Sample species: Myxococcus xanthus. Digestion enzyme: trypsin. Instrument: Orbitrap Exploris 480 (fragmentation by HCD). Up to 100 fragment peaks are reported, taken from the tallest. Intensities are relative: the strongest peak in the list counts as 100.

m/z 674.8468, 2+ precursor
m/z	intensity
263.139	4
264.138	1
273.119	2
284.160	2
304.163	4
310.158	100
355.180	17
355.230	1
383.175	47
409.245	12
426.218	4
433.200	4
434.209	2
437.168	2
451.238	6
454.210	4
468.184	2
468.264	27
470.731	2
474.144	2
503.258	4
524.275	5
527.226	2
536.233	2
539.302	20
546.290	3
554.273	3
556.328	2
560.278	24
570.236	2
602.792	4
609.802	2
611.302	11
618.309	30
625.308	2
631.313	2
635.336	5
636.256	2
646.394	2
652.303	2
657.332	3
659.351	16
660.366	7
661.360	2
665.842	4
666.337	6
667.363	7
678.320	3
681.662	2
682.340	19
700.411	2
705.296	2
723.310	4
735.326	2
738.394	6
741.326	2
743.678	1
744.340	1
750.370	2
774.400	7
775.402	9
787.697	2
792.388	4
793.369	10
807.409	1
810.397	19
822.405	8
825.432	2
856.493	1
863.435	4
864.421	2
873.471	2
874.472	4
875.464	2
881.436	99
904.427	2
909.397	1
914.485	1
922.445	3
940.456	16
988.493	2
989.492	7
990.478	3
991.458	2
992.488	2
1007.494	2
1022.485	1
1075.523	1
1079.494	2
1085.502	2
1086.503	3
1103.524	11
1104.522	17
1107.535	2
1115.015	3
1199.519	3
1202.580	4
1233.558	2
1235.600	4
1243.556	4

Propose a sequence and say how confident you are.
LK[+226.0776]AQASDYVK (fairly high, 90%)

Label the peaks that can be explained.
int(YV) at 263.139; y(3) at 409.245; int(K[+226.0776]A) at 426.218; int(ASDY) at 437.168; b(2)-17 at 451.238; b(2) at 468.264; b(7)^2 at 470.731; y(4) at 524.275; b(3) at 539.302; int(K[+226.0776]AQ) at 554.273; y(9)-17^2 at 609.802; y(5) at 611.302; y(9)^2 at 618.309; int(K[+226.0776]AQA) at 625.308; prec-18^2 at 665.842; prec-17^2 at 666.337; b(4) at 667.363; y(6) at 682.340; b(5) at 738.394; y(7)-18 at 792.388; y(7)-17 at 793.369; b(6)-18 at 807.409; y(7) at 810.397; b(6) at 825.432; y(8)-18 at 863.435; y(8)-17 at 864.421; y(8) at 881.436; b(7)-18 at 922.445; b(7) at 940.456; a(8) at 1075.523; b(8)-18 at 1085.502; b(8)-17 at 1086.503; b(8) at 1103.524; b(9) at 1202.580; y(9) at 1235.600

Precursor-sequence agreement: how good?
A theoretical m/z of 674.8501 puts the error at -4.9 ppm.